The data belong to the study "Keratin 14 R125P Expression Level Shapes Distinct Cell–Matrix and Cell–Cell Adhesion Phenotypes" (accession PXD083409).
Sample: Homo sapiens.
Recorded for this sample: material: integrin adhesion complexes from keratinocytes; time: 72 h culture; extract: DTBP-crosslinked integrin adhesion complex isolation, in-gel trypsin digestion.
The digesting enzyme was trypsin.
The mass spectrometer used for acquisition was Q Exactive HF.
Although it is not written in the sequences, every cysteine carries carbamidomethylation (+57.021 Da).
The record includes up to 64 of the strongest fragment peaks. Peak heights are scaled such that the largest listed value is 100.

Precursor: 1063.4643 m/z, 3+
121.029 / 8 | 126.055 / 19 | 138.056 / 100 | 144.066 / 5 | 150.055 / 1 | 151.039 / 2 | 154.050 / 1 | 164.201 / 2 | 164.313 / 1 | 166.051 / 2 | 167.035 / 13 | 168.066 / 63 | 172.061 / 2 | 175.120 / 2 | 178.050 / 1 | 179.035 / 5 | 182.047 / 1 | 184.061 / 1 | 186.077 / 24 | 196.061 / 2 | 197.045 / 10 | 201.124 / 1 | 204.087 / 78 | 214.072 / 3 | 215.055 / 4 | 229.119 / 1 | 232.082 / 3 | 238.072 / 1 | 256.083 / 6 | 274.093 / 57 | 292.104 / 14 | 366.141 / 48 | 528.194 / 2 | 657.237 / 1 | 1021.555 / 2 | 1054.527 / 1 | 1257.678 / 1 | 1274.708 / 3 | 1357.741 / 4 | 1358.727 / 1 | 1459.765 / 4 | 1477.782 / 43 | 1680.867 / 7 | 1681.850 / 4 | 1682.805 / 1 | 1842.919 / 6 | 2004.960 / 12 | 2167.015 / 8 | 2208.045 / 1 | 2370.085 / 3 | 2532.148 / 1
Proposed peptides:
* EVIDTN(HexNAc4Hex5NeuAc1)LTTLR - very likely
Modifications: an N-glycan of composition HexNAc4Hex5NeuAc1 on N6; Molecular formula: C127H214N20O73; Precursor error: +2.0 ppm; Intensity explained: 81%; Backbone bonds with an ion: 2 of 10; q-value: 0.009; From protein: Laminin subunit alpha-3 (LAMA3, Q16787); Protein positions: 2260-2270; Organism: Homo sapiens; Observed mass: 3187.371 Da; Residues whose order the peaks leave open: E1-V2, I3-L10
What each peak is: {"HexNAc fragment": 138.06, "HexNAc fragment": 144.07, "HexNAc-2H2O": 168.07, "y1": 175.12, "HexNAc-H2O": 186.08, "a2": 201.12, "HexNAc": 204.09, "b2": 229.12, "NeuAc-H2O": 274.09, "NeuAc": 292.10, "HexHexNAc": 366.14, "Hex2HexNAc": 528.19, "HexHexNAcNeuAc": 657.24, "Y0": 1274.71, "Y1": 1477.78, "Y2": 1680.87, "Y3": 1842.92, "Y4": 2004.96, "Y5": 2167.02}